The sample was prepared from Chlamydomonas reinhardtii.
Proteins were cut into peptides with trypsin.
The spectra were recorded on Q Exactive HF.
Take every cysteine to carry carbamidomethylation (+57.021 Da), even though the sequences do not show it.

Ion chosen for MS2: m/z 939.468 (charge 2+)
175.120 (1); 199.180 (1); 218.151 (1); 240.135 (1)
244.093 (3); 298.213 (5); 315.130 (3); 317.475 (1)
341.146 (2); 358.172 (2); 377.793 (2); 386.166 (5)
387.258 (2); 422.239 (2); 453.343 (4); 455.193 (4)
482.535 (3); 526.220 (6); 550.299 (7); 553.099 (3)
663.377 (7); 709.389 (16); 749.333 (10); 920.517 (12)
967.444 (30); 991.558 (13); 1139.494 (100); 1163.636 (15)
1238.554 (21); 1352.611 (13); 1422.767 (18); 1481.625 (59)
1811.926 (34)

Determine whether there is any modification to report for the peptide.
None to report.

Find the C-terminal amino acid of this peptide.
R, arginine.

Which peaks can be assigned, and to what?
175.120 [y1]; 199.180 [a2]; 244.093 [int(EN)]; 298.213 [b3]; 386.166 [int(NVGD)]; 749.333 [y6]; 967.444 [y8]; 1139.494 [y10]; 1238.554 [y11]; 1352.611 [y12]; 1481.625 [y13]

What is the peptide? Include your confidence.
* ILAVENVGDAFNTQACR, 90%

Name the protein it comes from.
Splicing factor 3B subunit 3 (CHLRE_08g372800v5, A0A2K3DHC5), residues 758 to 774.

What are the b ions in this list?
b3.

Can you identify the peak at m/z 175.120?
It is y1 at m/z 175.120: the last residue (R), charge 1+.

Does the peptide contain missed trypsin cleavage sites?
Zero.